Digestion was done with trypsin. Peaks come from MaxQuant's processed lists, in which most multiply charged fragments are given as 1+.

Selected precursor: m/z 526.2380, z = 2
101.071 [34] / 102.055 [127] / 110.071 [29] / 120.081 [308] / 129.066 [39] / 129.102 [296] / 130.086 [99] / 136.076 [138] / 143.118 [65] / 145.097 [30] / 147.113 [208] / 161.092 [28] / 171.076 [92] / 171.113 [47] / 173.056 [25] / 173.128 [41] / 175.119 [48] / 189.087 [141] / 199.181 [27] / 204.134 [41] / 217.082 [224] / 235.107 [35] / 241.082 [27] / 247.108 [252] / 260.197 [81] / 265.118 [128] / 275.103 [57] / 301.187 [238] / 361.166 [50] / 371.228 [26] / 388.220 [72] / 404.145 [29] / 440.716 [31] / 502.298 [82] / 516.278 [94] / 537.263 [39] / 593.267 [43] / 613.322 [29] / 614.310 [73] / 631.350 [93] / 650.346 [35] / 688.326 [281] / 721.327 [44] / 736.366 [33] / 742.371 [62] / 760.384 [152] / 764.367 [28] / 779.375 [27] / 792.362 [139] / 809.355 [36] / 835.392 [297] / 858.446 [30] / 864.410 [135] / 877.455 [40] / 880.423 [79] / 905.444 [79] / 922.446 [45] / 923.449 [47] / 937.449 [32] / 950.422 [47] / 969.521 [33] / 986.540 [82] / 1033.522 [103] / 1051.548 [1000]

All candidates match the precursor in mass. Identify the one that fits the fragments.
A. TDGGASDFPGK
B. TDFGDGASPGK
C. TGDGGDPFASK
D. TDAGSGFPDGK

Candidate B. For the b and y ions, the match counts are 6 for A, 9 for B, 2 for C and 6 for D.

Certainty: 99%
Ions assigned: 120.081: imm. F, 835.392: y9, 129.102: y1-18, 688.326: y8, 301.187: y3, 217.082: b2, 147.113: y1, 189.087: a2, 130.086: y1-17, 516.278: y6, 388.220: y4, 950.422: y10, 204.134: y2